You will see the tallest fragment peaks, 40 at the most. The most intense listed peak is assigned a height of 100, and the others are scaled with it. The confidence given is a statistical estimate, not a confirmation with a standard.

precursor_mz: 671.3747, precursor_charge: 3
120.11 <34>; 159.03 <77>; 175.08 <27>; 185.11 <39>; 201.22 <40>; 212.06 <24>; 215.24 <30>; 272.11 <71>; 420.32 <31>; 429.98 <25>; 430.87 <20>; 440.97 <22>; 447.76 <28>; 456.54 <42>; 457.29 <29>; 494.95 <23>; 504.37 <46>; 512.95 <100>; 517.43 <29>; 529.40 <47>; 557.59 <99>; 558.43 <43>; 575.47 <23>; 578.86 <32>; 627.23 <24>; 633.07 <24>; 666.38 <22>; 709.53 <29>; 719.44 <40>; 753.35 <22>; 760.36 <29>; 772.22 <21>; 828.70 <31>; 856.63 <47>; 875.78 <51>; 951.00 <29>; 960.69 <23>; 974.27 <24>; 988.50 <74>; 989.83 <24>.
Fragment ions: 175.08 -> y1, 456.54 -> y4, 557.59 -> y5, 856.63 -> y7, 512.95 -> y9++, 201.22 -> b2, 875.78 -> b8, 988.50 -> b9, 494.95 -> b9++, 578.86 -> b11++, 272.11 -> y2 or b3, 120.11 -> Imm-F, 159.03 -> Imm-W, 558.43 -> y5 M+1
Ranked matches:
1. LSANRFDALPAWLTALPR [highly likely, 90%]
Modified residues: none
Chemical formula: C93H146N26O24
Calculated monoisotopic mass: 2011.1003 Da
Share of listed intensity explained: 51%
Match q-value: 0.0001
Protein: Protein kinase domain-containing protein (TK0001_2677, A0A2N9APP8)
Residues: 162-179
Measured neutral mass: 2011.102 Da
Stretches of unproven order: L1-S2, A3-A8, P10-A11, W12-L13, A15-P17

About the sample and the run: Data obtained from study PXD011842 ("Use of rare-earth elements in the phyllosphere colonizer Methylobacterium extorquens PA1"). The sample was sourced from Methylorubrum extorquens PA1. The sample: strain: PA1; material: bacterial cells. The protein sample was treated with trypsin for digestion. The mass spectrometer used was Orbitrap Fusion, with HCD as the fragmentation method. The fragment scans are low resolution (about ±0.5 m/z).